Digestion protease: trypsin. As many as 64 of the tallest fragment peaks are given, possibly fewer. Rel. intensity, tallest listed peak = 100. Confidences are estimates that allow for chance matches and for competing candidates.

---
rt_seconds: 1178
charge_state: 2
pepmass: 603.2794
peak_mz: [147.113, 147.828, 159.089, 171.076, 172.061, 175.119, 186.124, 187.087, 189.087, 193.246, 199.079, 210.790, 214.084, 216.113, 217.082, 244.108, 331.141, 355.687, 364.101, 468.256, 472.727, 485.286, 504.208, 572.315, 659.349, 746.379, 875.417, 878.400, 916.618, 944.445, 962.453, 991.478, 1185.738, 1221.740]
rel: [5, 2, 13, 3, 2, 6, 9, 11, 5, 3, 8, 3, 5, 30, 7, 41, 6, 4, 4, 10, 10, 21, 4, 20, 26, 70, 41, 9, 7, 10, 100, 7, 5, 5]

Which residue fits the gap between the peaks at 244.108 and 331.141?
Subtraction gives 87.033, which matches the residue mass of serine (S) (87.032).

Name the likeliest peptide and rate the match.
GWSESSSPNVR
Probability correct: 0.99

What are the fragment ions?
y1 175.12
internal-SE-CO 189.09
a2 216.11
internal-SE 217.08
b2 244.11
b3 331.14
y4-NH3 468.26
y9-H2O++ 472.73
y4 485.29
y5 572.32
y6 659.35
y7 746.38
y8 875.42
y9-H2O 944.45
y9 962.45

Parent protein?
Coatomer subunit alpha-1 (At1g62020, Q94A40), residues 980 to 990 (not unique: other genes encoding it, 5).

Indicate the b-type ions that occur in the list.
b2 and b3.